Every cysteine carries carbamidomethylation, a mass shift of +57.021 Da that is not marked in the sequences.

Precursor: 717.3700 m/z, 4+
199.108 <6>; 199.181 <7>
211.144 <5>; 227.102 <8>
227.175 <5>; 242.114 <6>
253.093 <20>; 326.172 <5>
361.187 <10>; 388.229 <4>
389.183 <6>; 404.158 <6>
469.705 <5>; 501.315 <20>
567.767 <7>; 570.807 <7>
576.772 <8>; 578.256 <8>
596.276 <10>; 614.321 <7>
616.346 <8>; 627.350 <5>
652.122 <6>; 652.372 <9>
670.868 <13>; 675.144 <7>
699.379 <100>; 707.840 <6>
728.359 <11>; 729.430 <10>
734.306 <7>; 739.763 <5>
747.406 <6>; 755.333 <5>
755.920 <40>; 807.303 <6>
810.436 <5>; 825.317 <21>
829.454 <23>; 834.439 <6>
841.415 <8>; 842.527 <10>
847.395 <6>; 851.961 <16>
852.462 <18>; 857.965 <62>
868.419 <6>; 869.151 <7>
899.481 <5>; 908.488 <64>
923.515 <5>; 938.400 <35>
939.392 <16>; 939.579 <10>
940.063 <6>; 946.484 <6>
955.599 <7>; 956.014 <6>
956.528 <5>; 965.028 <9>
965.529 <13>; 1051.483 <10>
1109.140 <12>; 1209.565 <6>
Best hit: DHPEVSCLLTGFLGSILQERPENVR (99%)
Modified residues: only the fixed ones | Formula: C124H200N36O40S | Calculated monoisotopic mass: 2865.4443 Da | Matched intensity: 66% | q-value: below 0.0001 | Species: Nematostella vectensis
Peak assignments: 388.23 (y3) | 614.32 (y5) | 570.81 (y9++) | 627.35 (y10++) | 670.87 (y11++) | 699.38 (y12++) | 755.92 (y13++) | 829.45 (y14++) | 857.97 (y15++) | 908.49 (y16++) | 965.03 (y17++) | 253.09 (b2) | 578.26 (b5) | 825.32 (b7) | 938.40 (b8) | 469.71 (b8++) | 1051.48 (b9) | 576.77 (b10++) | 1209.57 (b11) | 747.41 (y13-NH3++) | 956.01 (y17-H2O++) | 807.30 (b7-H2O) | 404.16 (b7-H2O++) | 567.77 (b10-H2O++) | 596.28 (b11-H2O++) | 199.11 (int PE-CO) | 199.18 (int LL-CO) | 227.10 (int PE) | 227.18 (int LL) | 326.17 (int PEV) | 965.53 (y17++ isotope)

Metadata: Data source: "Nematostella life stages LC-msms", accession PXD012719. The sample was obtained from Nematostella vectensis. Proteins were subjected to digestion with trypsin. For these measurements the instrument was Q Exactive and fragmentation was done by HCD.